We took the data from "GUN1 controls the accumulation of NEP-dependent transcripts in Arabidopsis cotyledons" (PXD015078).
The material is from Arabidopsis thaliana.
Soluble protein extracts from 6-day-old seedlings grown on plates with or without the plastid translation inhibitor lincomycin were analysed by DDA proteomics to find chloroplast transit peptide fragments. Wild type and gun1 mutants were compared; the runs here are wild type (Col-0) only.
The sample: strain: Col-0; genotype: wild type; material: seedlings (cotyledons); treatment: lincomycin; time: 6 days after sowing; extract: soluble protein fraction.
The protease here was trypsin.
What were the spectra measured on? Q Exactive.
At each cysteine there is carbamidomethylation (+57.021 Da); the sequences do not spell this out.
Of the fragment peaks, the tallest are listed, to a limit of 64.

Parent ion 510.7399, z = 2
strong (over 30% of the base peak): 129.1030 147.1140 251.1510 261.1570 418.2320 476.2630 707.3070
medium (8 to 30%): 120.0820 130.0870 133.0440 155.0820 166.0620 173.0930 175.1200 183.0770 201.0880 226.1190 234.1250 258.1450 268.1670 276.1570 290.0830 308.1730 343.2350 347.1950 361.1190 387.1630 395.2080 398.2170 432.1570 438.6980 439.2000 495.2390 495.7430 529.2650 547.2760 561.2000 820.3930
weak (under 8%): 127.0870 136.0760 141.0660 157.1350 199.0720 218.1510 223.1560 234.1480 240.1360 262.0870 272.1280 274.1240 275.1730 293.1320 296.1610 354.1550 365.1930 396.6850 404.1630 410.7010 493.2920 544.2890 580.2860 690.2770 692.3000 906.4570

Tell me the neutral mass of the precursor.
By the relation M = (m/z − 1.00728) × 2, M is 1019.465 Da.

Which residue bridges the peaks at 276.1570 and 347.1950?
The residue matching the gap of 71.0380 is alanine (A), residue mass 71.0371.

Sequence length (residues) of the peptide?
Residue count: 9.

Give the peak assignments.
y1-H2O 129.1030, y1-NH3 130.0870, imm C(cam) 133.0440, y1 147.1140, a2 173.0930, b2-H2O 183.0770, b2 201.0880, y2-H2O 258.1450, int. CE-CO 262.0870, int. EAA 272.1280, int. IC 274.1240, y2 276.1570, int. CE 290.0830, b3-H2O 296.1610, y3 347.1950, y6²⁺ 354.1550, int. CEA 361.1190, y7²⁺ 410.7010, y4 418.2320, int. CEAA 432.1570, y5-H2O 529.2650, y5 547.2760, y6-NH3 690.2770, y6 707.3070, y7 820.3930

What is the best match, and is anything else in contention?
EAICEAAEK, 0.99

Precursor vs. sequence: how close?
Error in ppm: +5.8 (calculated m/z 510.7370).

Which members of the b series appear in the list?
b2.

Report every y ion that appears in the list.
y1, y2, y3, y4, y5, y6 and y7.

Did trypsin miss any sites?
None were missed.